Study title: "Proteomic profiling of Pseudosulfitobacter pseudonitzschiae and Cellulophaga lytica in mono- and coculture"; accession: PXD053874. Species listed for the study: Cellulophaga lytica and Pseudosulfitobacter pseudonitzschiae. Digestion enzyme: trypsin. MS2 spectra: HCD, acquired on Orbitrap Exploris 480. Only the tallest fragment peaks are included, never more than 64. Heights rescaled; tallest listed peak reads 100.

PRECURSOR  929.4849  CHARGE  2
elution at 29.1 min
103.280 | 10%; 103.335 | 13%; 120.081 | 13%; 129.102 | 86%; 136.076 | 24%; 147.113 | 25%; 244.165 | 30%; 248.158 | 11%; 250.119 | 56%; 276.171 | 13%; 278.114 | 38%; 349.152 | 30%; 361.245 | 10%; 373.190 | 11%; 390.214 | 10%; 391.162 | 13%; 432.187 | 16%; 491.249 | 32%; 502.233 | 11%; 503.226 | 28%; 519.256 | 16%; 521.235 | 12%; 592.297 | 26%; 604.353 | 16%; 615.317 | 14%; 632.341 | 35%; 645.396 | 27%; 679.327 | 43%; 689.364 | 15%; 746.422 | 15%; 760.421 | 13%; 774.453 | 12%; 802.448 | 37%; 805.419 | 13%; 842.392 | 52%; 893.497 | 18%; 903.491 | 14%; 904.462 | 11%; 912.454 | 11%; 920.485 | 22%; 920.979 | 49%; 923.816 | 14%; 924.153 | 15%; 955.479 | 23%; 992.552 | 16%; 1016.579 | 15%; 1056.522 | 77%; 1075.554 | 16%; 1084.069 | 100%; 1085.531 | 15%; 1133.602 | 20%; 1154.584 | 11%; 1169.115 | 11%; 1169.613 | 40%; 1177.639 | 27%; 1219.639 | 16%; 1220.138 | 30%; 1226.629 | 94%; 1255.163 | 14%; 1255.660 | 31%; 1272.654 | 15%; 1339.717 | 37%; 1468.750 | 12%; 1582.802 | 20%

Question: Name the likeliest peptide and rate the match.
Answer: KFNELGITIYSTGGTEK, 0.99

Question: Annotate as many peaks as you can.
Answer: 120.08 (imm(F)), 129.10 (y1-18), 136.08 (imm(Y)), 147.11 (y1), 276.17 (b2), 373.19 (b3-17), 390.21 (b3), 391.16 (int(FNE)), 491.25 (y5), 502.23 (b4-17), 519.26 (b4), 592.30 (y6), 615.32 (b5-17), 632.34 (b5), 679.33 (y7), 689.36 (b6), 774.45 (a7), 802.45 (b7), 842.39 (y8), 903.49 (b8), 920.49 (precursor-18(2+)), 920.98 (precursor-17(2+)), 955.48 (y9), 1016.58 (b9), 1056.52 (y10), 1169.61 (y11), 1226.63 (y12), 1339.72 (y13), 1468.75 (y14), 1582.80 (b15)
Likely interfering peptide: NYATAVPIQDRVDNANNAVDGNLLTK (3+, m/z 929.48): 278.11 (b2), 349.15 (b3), 361.25 (y3), 521.24 (b5), 645.40 (y6), 760.42 (y7)